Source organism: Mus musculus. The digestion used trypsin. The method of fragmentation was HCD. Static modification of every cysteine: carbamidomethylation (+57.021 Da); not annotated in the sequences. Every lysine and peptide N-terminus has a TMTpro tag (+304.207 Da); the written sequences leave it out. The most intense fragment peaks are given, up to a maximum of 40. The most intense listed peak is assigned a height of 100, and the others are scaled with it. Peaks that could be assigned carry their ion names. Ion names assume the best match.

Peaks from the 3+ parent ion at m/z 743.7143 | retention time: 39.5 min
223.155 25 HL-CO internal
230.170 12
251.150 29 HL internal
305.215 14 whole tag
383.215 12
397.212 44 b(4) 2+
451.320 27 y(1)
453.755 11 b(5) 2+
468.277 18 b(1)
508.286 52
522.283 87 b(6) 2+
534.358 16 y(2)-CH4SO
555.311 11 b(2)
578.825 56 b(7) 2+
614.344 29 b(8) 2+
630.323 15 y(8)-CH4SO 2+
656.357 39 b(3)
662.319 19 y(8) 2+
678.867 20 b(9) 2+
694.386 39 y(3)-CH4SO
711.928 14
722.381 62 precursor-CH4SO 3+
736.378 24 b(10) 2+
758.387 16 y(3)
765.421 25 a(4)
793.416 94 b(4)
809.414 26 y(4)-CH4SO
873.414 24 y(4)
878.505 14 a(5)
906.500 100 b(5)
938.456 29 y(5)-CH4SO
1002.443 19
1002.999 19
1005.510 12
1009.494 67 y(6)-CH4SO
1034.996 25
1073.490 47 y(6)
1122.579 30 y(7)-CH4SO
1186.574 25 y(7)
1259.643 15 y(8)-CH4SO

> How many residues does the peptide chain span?
Residues: 13.

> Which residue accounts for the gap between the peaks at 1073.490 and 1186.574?
The gap amounts to 113.084; the matching residue is leucine or isoleucine (L/I) at residue mass 113.084.

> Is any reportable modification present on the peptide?
Yes, the peptide carries oxidation on M12.

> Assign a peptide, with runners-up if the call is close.
- YSTHLHLAEDCM[+15.9949]K	99%

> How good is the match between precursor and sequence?
The m/z should be 743.7144 in theory, so the error is -0.2 ppm.